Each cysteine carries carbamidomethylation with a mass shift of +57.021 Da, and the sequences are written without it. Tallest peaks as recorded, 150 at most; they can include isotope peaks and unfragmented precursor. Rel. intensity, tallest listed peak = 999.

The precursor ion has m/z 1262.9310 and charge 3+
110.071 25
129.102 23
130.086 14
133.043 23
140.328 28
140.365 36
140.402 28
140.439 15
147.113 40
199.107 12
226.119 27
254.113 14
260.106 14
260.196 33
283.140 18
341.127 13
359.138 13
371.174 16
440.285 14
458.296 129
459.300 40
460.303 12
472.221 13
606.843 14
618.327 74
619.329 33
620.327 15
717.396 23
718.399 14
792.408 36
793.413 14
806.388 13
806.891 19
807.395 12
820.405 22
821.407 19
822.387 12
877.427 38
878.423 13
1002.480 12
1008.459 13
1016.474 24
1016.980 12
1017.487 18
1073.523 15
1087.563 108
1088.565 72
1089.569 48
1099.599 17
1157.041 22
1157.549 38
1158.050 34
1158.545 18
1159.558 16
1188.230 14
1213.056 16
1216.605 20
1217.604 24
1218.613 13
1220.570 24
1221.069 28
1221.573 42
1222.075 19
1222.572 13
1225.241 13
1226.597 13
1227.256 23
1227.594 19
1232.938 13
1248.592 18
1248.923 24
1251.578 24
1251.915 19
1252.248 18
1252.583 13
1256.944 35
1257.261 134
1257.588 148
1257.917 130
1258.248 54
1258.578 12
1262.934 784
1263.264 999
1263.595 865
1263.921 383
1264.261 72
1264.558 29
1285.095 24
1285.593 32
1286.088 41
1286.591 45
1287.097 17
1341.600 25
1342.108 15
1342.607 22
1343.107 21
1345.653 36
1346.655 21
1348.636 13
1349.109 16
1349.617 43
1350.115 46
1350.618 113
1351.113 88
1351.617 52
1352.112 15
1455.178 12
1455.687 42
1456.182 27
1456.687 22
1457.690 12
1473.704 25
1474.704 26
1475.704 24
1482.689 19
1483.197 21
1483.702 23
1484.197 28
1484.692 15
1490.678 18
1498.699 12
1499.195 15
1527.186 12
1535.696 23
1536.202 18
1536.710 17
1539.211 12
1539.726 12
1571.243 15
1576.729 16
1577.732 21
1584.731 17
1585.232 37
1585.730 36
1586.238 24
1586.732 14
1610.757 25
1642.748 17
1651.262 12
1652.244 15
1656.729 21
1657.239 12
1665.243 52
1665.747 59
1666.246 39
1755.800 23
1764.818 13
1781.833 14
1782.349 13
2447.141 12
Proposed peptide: [Acetyl]-SQGPQQRPPLLQQCCNELHQEEPLCVCPTLK
Match confidence: 90%
Molecular formula: C158H256N48O52S4
Calculated monoisotopic mass: 3785.7746 Da
Explained intensity: 78%
Cleavages seen: 11 of 30
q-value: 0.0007
Labelled peaks: 110.071: imm. H | 129.102: y1-H2O | 130.086: y1-NH3 | 133.043: imm. C(cam) | 147.113: y1 | 199.107: int PT | 226.119: int PQ | 260.106: int CV | 260.196: y2 | 283.140: int QGP | 341.127: int CPT-H2O | 359.138: int CPT | 371.174: int PLC | 440.285: y4-H2O | 458.296: y4 | 459.300: y4 M+1 | 460.303: y4 M+2 | 472.221: int CPTL | 618.327: y5 | 619.329: y5 M+1 | 620.327: y5 M+2 | 717.396: y6 | 718.399: y6 M+1 | 806.388: b7-H2O | 807.395: b7-H2O M+1 | 877.427: y7 | 878.423: y7 M+1 | 1087.563: y9 | 1088.565: y9 M+1 | 1089.569: y9 M+2 | 1157.549: b19++ | 1158.050: b19++ M+1 | 1158.545: b19++ M+2 | 1213.056: b20-NH3++ | 1216.605: y10 | 1217.604: y10 M+1 | 1218.613: y10 M+2 | 1257.261: precursor-NH3+++ | 1257.588: precursor-NH3+++ M+1 | 1257.917: precursor-NH3+++ M+2 | 1258.248: precursor-NH3+++ M+3 | 1262.934: precursor+++ | 1263.264: precursor+++ M+1 | 1263.595: precursor+++ M+2 | 1263.921: precursor+++ M+3 | 1341.600: b22-H2O++ | 1342.108: b22-H2O++ M+1 | 1342.607: b22-H2O++ M+2 | 1343.107: b22-H2O++ M+3 | 1345.653: y11 | 1346.655: y11 M+1 | 1350.618: b22++ | 1351.113: b22++ M+1 | 1351.617: b22++ M+2 | 1352.112: b22++ M+3 | 1455.687: b24++ | 1456.182: b24++ M+1 | 1456.687: b24++ M+2 | 1473.704: y12 | 1474.704: y12 M+1 | 1475.704: y12 M+2 | 1527.186: b25-NH3++ | 1535.696: b25++ | 1536.202: b25++ M+1 | 1536.710: b25++ M+2 | 1576.729: b26-NH3++ | 1585.232: b26++ | 1585.730: b26++ M+1 | 1586.238: b26++ M+2 | 1586.732: b26++ M+3 | 1610.757: y13 | 1656.729: b27-NH3++ | 1657.239: b27-NH3++ M+1 | 1665.243: b27++ | 1665.747: b27++ M+1 | 1666.246: b27++ M+2

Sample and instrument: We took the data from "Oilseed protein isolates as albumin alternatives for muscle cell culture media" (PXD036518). Sample conditions: organism: Brassica napus; material: rapeseed protein isolate; extract: alkaline extraction, acid precipitation, soluble at pH 7.2, ultrafiltration 3 kDa. Digestion: trypsin. Acquired on Orbitrap Exploris 480 with HCD.